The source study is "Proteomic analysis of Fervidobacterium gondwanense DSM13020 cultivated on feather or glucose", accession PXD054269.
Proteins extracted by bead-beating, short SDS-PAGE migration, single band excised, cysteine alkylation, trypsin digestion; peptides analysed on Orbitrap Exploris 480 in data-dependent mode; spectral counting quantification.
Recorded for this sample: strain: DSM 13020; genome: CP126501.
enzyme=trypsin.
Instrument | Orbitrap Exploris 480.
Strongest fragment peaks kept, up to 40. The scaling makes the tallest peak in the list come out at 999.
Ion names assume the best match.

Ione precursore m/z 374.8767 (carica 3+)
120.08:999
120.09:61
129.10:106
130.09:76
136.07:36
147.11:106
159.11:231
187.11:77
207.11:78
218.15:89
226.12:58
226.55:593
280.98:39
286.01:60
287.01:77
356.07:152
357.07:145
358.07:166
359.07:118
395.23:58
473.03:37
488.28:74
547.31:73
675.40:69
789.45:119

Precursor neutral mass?
1121.608 Da. Working: subtract the proton mass 1.00728 from the m/z, then multiply by 3.

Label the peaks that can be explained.
mz,ion
120.08,imm. F
129.10,y1-18
130.09,y1-17
147.11,y1
159.11,int. SV-28
187.11,int. SV
207.11,a2
218.15,y2
395.23,y7(2+)
488.28,y9(2+)
547.31,y5
675.40,y6
789.45,y7

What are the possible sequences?
FSVNKSEIAK, probability 99%

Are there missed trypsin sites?
1, after K5.